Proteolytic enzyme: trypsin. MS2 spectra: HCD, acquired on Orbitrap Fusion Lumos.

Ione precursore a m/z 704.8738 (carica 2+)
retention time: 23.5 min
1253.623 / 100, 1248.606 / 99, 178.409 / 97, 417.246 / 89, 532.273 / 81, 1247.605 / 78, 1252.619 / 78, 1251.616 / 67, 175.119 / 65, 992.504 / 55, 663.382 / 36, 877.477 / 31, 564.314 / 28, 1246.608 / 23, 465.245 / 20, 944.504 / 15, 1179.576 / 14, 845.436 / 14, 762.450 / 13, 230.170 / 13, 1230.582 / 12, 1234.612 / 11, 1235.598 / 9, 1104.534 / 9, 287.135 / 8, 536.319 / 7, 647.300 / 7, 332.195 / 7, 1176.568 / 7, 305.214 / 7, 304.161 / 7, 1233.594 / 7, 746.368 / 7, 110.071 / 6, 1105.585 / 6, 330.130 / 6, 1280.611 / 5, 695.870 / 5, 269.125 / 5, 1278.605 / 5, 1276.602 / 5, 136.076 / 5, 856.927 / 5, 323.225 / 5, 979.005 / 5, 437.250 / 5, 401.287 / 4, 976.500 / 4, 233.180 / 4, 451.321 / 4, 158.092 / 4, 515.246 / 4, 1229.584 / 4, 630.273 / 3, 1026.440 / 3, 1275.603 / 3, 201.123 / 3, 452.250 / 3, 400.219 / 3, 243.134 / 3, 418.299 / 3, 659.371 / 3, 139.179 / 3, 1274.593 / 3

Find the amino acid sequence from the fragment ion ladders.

Converting the precursor at m/z 704.8738 (2+) to neutral mass gives 1407.733 Da.

y ladder as read from the C-terminus, with water plus a proton (19.018) as the base:
y1 175.119: +156.101 = R
y2 304.161: +129.042 = E
y3 417.246: +113.085 = L/I
y4 532.273: +115.027 = D
y5 647.300: +115.027 = D
y6 746.368: +99.068 = V
y7 845.436: +99.068 = V
y8 944.504: +99.068 = V
From the final y ion to the full peptide (MH+): 464.24 = C(+57.02) with the terminal +304.21

b-ion ladder, read starting at the N-terminus, from a single proton (1.007):
b1 465.245: +464.238 = C(+57.02) with the terminal +304.21
b2 564.314: +99.069 = V
b3 663.382: +99.068 = V
b4 762.450: +99.068 = V
b5 877.477: +115.027 = D
b6 992.504: +115.027 = D
b7 1105.585: +113.081 = L/I
Spacing between the final b ion and MH+ minus water: 285.14 = a mass that would fit E + R, or V + W

The peptide assignment is [+304.2071]-C[+57.0215]VVVDDIER, for which the calculated mass is 1407.735 Da. The ladders do not distinguish L from I.

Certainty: 99%
Peak assignments: y1-NH3 (158.092), y1 (175.119), int. IE (243.134), y2-NH3 (287.135), y2 (304.161), cleaved tag (305.214), int. VDD (330.130), y3-NH3 (400.219), y3 (417.246), a1 (437.250), b1 (465.245), y4-NH3 (515.246), y4 (532.273), a2 (536.319), b2 (564.314), y5-NH3 (630.273), y5 (647.300), b3 (663.382), precursor-H2O++ (695.870), y6 (746.368), b4 (762.450), y7 (845.436), b5 (877.477), y8 (944.504), b6 (992.504), b7 (1105.585)